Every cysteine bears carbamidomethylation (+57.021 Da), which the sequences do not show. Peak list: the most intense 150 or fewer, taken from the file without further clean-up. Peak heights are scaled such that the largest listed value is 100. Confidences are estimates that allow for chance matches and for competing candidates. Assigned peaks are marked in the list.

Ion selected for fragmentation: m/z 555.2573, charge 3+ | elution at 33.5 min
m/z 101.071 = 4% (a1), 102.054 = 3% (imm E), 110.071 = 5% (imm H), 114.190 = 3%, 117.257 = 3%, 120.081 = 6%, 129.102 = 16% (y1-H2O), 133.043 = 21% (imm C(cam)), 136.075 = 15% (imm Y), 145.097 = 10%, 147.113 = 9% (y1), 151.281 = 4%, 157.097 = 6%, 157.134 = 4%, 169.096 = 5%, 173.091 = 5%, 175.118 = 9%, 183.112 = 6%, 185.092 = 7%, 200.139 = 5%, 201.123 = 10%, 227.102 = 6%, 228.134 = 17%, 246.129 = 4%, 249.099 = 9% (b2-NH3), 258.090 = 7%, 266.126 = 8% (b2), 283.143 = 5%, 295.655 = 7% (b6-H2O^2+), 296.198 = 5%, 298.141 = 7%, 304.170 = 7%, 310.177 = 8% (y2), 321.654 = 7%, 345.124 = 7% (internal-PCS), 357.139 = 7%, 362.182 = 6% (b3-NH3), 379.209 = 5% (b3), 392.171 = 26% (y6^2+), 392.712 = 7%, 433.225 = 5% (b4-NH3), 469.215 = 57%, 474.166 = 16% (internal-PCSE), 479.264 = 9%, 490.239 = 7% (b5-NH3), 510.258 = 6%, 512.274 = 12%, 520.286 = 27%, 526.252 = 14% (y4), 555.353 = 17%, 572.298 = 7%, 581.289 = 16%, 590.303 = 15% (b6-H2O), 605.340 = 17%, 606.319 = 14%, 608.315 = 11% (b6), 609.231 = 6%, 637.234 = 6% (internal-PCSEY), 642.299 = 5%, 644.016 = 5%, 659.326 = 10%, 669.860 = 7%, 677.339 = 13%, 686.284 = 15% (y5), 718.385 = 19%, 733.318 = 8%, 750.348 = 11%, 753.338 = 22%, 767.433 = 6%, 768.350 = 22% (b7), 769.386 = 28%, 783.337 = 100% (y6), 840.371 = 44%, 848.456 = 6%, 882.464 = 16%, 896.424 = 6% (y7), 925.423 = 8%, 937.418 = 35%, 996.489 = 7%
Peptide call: QHLAGTCLPCSEYK
Match probability: 0.99
PTMs: only the fixed ones | Elemental formula: C70H110N20O23S2 | Calculated mass: 1662.7494 Da | Precursor mass error: +0.4 ppm | Share of listed intensity explained: 38% | Backbone bonds with an ion: 9 of 13 | Species: Toxoplasma gondii | Neutral mass: 1662.750 Da | Order not fixed by the main ion series: Q1-H2, A4-T6, S11-E12
Likely also present: TAPSGDAMFGR [z=2] - 173.09 b2, 175.12 y1, 581.29 y5, 753.34 y7, 840.37 y8, 937.42 y9

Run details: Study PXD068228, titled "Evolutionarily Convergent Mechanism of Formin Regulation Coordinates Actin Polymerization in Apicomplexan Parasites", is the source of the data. In terms of species, the sample is from Toxoplasma gondii ME49. The sample: strain: ME49; extract: in-gel tryptic digest. Proteins were digested with trypsin. Spectra were acquired on Orbitrap Eclipse.